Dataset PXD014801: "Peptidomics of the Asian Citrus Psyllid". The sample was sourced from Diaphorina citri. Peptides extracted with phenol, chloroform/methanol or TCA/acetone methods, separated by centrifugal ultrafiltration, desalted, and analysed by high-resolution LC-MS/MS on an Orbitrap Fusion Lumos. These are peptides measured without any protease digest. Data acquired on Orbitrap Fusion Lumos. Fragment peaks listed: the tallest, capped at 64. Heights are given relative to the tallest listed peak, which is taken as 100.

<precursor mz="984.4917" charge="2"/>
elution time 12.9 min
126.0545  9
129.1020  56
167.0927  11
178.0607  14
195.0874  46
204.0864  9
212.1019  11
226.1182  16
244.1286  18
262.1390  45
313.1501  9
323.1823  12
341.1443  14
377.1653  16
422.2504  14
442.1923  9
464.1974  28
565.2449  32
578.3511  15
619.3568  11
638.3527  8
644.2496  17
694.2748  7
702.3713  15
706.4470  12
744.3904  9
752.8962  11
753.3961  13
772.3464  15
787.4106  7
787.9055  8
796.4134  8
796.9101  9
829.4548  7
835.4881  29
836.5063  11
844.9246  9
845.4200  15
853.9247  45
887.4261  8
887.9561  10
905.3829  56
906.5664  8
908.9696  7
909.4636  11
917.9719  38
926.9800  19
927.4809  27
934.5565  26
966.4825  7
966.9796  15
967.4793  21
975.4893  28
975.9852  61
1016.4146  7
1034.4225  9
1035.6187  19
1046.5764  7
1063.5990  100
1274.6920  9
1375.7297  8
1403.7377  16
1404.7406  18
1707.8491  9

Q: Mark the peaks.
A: 262.1390 = y2; 377.1653 = y3; 464.1974 = y4; 565.2449 = y5; 905.3829 = y8; 1034.4225 = y9; 195.0874 = b2; 323.1823 = b3; 422.2504 = b4; 578.3511 = b5; 706.4470 = b6; 835.4881 = b7; 934.5565 = b8; 1063.5990 = b9; 1274.6920 = b11; 1403.7377 = b12; 702.3713 = b12++; 752.8962 = b13++; 796.4134 = b14++; 853.9247 = b15++; 917.9719 = b16++; 244.1286 = y2-H2O; 1016.4146 = y9-H2O; 1046.5764 = b9-NH3; 787.4106 = b14-H2O++; 787.9055 = b14-NH3++; 844.9246 = b15-H2O++; 908.9696 = b16-H2O++; 909.4636 = b16-NH3++; 167.0927 = a2; 906.5664 = a8; 975.4893 = precursor-H2O++; 975.9852 = precursor-NH3++; 212.1019 = int. PN; 341.1443 = int. EPN; 442.1923 = int. PNET; 644.2496 = int. PNETSD; 753.3961 = b13++ isotope; 796.9101 = b14++ isotope; 845.4200 = b15-H2O++ isotope; 1404.7406 = b12 isotope

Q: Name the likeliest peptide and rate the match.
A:
#1 GHKVRKEVEPNETSDKD (99%)

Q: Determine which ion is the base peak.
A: The peak at m/z 1063.5990 belongs to b9, i.e. the first 9 residues (GHKVRKEVE), charge 1+.